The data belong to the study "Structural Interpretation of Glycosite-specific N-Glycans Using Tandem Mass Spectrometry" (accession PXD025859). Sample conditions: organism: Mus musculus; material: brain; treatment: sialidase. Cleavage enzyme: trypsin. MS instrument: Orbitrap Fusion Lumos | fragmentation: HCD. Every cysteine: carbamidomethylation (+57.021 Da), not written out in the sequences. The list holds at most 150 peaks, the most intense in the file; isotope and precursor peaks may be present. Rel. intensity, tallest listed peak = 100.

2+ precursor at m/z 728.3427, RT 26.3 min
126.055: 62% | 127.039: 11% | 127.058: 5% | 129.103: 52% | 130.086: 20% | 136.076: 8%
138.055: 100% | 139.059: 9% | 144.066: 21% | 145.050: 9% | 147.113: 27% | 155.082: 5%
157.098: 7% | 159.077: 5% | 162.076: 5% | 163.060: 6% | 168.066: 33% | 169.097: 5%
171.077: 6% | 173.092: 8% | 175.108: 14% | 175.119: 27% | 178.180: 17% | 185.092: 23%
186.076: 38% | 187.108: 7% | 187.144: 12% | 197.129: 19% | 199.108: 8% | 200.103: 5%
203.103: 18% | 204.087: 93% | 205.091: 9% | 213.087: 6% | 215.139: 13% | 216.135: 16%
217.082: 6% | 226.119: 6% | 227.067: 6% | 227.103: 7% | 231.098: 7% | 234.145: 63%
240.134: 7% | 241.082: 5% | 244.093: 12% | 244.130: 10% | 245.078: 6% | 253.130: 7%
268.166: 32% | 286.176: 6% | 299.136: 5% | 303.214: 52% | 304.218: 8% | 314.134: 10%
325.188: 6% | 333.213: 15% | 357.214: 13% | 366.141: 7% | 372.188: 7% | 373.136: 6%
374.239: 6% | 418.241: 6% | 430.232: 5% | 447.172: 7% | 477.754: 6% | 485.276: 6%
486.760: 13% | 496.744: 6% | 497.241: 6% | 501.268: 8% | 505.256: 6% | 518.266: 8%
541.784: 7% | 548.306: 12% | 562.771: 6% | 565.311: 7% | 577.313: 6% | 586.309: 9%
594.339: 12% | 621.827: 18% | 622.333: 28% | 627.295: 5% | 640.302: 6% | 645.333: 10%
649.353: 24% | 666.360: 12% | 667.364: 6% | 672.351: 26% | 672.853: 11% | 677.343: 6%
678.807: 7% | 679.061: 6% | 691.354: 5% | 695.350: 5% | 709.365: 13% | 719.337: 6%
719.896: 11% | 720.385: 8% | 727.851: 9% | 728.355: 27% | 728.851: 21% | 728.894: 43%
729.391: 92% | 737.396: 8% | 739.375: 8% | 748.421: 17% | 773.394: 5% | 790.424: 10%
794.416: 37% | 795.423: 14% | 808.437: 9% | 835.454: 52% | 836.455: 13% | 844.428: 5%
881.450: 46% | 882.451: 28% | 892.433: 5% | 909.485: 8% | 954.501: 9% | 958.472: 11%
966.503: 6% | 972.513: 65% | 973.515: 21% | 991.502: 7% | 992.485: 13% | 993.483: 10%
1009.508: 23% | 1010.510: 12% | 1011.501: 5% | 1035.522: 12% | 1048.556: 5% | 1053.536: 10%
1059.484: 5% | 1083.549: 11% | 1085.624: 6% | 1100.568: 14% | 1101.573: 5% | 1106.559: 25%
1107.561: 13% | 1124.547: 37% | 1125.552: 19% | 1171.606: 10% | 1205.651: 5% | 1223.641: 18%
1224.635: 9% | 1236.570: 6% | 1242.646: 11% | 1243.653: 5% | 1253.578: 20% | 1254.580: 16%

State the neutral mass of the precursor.
The neutral mass is 1454.671 Da, from (m/z − 1.00728) × 2.

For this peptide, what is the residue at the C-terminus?
The residue is arginine (R).

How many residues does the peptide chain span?
13 residues.

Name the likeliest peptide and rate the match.
TTEDQSGATFDKR
Conf.: confident, 99%

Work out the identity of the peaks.
303.214 y2, 881.450 y8, 794.416 y7, 882.451 y8 isotope, 175.119 y1, 1009.508 y9, 185.092 b2-H2O, 1253.578 y11, 203.103 b2, 1254.580 y11 isotope, 795.423 y7 isotope, 175.108 a2, 992.485 y9-NH3, 666.360 y5, 1010.510 y9 isotope, 993.483 y9-NH3 isotope, 314.134 b3-H2O, 737.396 y6, 304.218 y2 isotope, 991.502 y9-H2O, 565.311 y4, 447.172 b4, 496.744 y9-NH3²⁺, 418.241 y3, 505.256 y9²⁺, 719.337 precursor-H2O²⁺, 497.241 y9-NH3²⁺ isotope, 373.136 int(EDQ), 562.771 y10²⁺, 667.364 y5 isotope, 627.295 y11²⁺